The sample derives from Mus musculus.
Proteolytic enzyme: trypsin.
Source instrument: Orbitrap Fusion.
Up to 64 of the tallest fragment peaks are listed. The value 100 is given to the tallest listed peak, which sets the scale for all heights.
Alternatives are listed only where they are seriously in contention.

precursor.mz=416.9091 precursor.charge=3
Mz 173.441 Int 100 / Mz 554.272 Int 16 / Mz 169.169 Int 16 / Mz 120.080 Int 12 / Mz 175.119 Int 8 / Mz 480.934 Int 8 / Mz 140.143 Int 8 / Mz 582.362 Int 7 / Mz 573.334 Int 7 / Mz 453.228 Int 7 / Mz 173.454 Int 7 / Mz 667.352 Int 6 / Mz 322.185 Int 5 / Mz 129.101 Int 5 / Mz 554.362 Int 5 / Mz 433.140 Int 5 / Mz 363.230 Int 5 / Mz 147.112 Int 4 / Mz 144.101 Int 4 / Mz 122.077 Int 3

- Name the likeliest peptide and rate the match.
  KPAVSVLTMFR 0.99

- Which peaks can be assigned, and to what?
  F immonium (120.080), y1 (175.119), y2 (322.185), y3 (453.228), y4 (554.272), a6 (554.362), b6 (582.362), y5 (667.352)

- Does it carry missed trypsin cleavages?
  There are none.

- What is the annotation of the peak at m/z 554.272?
  What appears at m/z 554.272 is y4, namely the last 4 residues (TMFR), charge 1+.